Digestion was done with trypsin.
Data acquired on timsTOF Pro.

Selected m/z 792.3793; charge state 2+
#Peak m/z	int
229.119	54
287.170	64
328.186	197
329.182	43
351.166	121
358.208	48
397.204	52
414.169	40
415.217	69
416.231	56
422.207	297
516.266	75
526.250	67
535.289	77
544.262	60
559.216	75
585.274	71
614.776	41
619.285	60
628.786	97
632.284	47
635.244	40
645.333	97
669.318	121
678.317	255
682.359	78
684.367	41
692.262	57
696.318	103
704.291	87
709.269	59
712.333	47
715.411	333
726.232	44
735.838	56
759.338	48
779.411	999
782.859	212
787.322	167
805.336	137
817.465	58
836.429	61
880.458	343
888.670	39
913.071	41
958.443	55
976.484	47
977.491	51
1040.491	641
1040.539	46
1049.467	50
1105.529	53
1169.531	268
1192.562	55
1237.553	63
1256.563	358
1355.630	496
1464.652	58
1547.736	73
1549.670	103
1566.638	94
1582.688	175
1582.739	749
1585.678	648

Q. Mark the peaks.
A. 351.166 y3; 422.207 y4; 535.289 y5; 682.359 y6; 779.411 y7; 880.458 y8; 1040.491 y9; 1169.531 y10; 585.274 y10++; 1256.563 y11; 628.786 y11++; 1355.630 y12; 678.317 y12++; 735.838 y13++; 229.119 b2; 328.186 b3; 415.217 b4; 544.262 b5; 704.291 b6; 805.336 b7; 1049.467 b9; 287.170 y3-CH4SO; 358.208 y4-CH4SO; 715.411 y7-CH4SO; 1105.529 y10-CH4SO; 1192.562 y11-CH4SO; 669.318 y12-H2O++; 397.204 b4-H2O; 526.250 b5-H2O; 787.322 b7-H2O; 516.266 a5

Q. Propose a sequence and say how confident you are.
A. {"IDVSEC(+57.02)TPFLAGM(+15.99)K": "99%"}

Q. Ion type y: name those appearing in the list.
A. y3, y4, y5, y6, y7, y8, y9, y10, y11, y12 and y13.

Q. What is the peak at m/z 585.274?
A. That peak, m/z 585.274, is y10++: the last 10 residues (ECTPFLAGMK), charge 2+.

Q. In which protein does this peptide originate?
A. Vitellogenin domain-containing protein (LOC110529382, A0A8C7PBK7, Oncorhynchus mykiss), residues 925 to 938; the same sequence is also encoded elsewhere (other genes: 4).